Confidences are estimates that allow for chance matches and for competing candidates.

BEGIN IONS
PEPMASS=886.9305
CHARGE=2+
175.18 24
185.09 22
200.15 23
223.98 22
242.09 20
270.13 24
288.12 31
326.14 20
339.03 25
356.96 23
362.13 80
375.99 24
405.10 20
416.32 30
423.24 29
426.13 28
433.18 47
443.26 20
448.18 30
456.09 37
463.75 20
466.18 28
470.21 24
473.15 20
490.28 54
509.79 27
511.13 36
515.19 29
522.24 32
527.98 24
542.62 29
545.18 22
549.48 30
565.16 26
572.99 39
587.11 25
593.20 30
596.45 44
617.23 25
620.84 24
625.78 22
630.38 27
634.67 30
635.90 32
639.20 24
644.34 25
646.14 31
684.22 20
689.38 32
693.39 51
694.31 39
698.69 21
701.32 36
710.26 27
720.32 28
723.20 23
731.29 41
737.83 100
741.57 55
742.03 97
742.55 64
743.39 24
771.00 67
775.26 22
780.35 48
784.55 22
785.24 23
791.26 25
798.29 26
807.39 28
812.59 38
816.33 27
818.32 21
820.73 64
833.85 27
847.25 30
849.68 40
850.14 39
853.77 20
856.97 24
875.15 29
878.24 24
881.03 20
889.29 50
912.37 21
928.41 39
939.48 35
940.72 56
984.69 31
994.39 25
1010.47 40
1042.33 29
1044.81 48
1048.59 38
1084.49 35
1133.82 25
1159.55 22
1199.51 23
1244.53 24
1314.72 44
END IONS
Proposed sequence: VDFVINM(+15.99)SASPYQTGK
Est. probability: 90%
Chemical formula: C78H121N19O26S; Share of listed intensity explained: 11%; Bond coverage: 6 of 15; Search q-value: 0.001; From protein: Glutamine-dependent NAD(+) synthetase (nadE, Q113T9); Species: Trichodesmium erythraeum; Residues whose order the peaks leave open: V1-F3, V4-I5, N6-S8, P11-Y12, Q13-K16
Peak annotations:
y4 433.18
y6 +PY 693.39
y7 +S 780.35
y8^2+ +A 426.13
y11 +NM(+15.99)S 1199.51
b3 +VDF 362.13
b4-H2O 443.26
b7-NH3 818.32
b11-H2O 1159.55
a7 807.39

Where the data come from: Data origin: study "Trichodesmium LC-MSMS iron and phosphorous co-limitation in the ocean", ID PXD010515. Taxon: Trichodesmium erythraeum IMS101. Sample conditions: strain: IMS101. Cleavage enzyme: trypsin. The experiment used Orbitrap Fusion as its mass spectrometer. The fragment scans are low resolution (about ±0.5 m/z).